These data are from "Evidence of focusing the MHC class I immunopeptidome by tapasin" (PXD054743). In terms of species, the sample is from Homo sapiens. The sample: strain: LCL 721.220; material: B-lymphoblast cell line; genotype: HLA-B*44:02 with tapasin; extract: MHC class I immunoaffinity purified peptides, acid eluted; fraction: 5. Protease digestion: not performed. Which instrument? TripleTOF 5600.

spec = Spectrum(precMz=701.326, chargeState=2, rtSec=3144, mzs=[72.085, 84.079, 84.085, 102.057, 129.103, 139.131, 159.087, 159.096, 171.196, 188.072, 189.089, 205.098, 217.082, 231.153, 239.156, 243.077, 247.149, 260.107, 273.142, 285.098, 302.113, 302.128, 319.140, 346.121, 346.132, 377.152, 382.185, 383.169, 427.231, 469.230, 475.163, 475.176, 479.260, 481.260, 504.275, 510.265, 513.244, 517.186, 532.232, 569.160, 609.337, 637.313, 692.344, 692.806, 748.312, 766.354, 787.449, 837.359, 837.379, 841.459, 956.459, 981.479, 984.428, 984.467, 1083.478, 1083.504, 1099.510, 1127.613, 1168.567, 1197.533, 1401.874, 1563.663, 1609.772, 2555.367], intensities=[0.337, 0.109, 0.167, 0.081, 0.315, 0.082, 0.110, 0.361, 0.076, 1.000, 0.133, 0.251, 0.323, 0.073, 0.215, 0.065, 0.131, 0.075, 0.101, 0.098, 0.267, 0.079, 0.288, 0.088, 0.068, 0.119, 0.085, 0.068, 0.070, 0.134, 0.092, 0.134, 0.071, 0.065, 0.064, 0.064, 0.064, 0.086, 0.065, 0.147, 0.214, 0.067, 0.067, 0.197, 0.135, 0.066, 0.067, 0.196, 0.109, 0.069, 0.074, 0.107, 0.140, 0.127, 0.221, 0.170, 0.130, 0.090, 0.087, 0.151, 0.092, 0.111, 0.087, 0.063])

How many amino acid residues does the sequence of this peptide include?
The peptide has 11 residues.

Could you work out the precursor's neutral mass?
Mass (neutral) 1400.637 Da, computed as (m/z − 1.00728) × 2.

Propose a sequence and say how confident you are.
SEEEKYAFVNW
Probability correct: 99%

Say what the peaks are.
189.089 [a2] | 205.098 [y1] | 217.082 [b2] | 302.113 [y2-17] | 319.140 [y2] | 346.121 [b3] | 475.163 [b4] | 692.806 [precursor-17^2] | 748.312 [b6-18] | 837.359 [b7] | 984.428 [b8] | 1083.504 [b9] | 1197.533 [b10]

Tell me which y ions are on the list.
y1 and y2.